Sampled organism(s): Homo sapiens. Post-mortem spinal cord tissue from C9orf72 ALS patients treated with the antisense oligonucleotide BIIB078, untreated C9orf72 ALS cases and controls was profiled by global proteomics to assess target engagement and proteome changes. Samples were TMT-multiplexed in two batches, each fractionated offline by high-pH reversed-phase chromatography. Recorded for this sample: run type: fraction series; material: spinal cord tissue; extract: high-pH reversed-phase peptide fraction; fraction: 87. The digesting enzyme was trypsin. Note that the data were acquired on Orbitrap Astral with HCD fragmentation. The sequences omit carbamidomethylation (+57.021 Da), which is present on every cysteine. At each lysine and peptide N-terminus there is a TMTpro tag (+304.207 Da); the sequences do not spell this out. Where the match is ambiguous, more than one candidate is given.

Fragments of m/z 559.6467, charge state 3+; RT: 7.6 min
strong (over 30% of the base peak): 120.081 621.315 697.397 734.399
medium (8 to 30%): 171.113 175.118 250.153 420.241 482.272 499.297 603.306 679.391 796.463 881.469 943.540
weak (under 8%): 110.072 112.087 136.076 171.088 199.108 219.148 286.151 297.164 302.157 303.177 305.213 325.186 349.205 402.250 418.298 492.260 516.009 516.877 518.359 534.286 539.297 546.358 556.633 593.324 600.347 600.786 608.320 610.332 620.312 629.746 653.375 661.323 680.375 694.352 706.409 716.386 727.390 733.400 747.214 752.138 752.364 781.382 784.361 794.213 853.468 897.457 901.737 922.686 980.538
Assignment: DNSLFVPTPVQR
P(correct): 99%
Alternatives: n/a
Modified residues: only the fixed ones
Elemental formula: C69[13C]7H122N18[15N]2O22
Calculated monoisotopic mass: 1675.9218 Da
Precursor error: -2.1 ppm
Explained intensity: 82%
Cleavages seen: 11 of 11
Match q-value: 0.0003
Protein's organism: Homo sapiens
Measured neutral mass: 1675.918 Da
Order not fixed by the main ion series: none
Interpreted peaks:
175.118,y1
303.177,y2
402.250,y3
499.297,y4
250.153,y4++
600.347,y5
697.397,y6
349.205,y6++
796.463,y7
943.540,y8
420.241,b1
534.286,b2
621.315,b3
734.399,b4
881.469,b5
980.538,b6
286.151,y2-NH3
482.272,y4-NH3
679.391,y6-H2O
680.375,y6-NH3
603.306,b3-H2O
716.386,b4-H2O
593.324,a3
706.409,a4
853.468,a5
171.113,PT-CO internal
199.108,PT internal
325.186,PVQ internal
112.087,immonium R-NH3
120.081,immonium F
305.213,cleaved tag